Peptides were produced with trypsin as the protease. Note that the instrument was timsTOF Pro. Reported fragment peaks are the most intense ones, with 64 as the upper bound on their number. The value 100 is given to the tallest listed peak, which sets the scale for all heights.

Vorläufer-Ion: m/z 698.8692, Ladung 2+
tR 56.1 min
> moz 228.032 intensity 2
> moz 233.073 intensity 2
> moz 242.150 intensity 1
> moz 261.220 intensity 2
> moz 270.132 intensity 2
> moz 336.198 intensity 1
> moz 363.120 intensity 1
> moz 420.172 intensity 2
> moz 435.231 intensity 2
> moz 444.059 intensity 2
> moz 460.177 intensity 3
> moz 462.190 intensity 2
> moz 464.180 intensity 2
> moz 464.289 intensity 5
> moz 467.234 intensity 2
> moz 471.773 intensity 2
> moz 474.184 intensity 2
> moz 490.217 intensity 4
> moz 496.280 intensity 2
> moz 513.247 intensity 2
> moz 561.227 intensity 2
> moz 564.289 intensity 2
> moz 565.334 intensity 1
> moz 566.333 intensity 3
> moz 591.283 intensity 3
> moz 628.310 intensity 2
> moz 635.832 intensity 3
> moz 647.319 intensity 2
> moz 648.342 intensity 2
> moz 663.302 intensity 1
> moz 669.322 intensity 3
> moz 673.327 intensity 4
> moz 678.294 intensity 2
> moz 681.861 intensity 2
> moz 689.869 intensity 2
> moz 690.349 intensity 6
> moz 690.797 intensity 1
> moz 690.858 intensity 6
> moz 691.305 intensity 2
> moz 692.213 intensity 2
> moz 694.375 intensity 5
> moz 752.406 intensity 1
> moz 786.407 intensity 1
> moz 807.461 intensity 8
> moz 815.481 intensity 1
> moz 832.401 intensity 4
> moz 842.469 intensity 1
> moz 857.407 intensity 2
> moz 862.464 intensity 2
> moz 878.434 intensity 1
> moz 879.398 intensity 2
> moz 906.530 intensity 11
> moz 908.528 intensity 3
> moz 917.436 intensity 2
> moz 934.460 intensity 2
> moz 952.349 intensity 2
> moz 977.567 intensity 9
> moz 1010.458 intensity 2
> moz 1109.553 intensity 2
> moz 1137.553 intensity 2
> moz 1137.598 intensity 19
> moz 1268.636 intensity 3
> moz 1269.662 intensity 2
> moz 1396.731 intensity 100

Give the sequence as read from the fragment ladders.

In neutral form, the 2+ precursor at m/z 698.8692 has a mass of 1395.724 Da.

In the y series, reading runs from the C-terminus and begins at water plus a proton (19.018):
y? 464.289: +445.271 = a gap, left open
y? 565.334: +101.045 = T
y? 694.375: +129.041 = E
y? 807.461: +113.086 = L/I
y? 906.530: +99.069 = V
y? 977.567: +71.037 = A
y? 1137.598: +160.031 = C(+57.02)
y? 1268.636: +131.038 = M
Subtracting the last y ion from MH+: 128.10 = K

b-ion ladder, read starting at the N-terminus, from a single proton (1.007):
b? 420.172: +419.165 = a gap, left open
b? 832.401: +412.229 = a gap, left open
b? 1137.553: +305.152 = a gap, left open
Step from the final b ion to the whole peptide (MH+ - H2O): 241.17 = a gap consistent with K + L/I

The complement of y 464.289 lies 204.10 from b 1137.553: a gap consistent with F + G

These steps get as far as KMC(cam)AVLET<gap 204.10><gap 241.17>, leaving the gaps open. I and L are not distinguished.

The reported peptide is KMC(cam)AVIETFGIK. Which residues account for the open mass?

The gap of 204.10 is FG, calculated 204.090.
The gap of 241.17 is IK, calculated 241.179.
The peptide's calculated mass is 1395.725 Da.

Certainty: 0.99
Peaks accounted for: 420.172 = b3; 464.289 = y4; 467.234 = b8(2+); 474.184 = b4-NH3; 565.334 = y5; 689.869 = precursor-H2O(2+); 690.349 = precursor-NH3(2+); 694.375 = y6; 807.461 = y7; 832.401 = b7; 906.530 = y8; 977.567 = y9; 1109.553 = a10; 1137.553 = b10; 1137.598 = y10; 1268.636 = y11; 1396.731 = precursor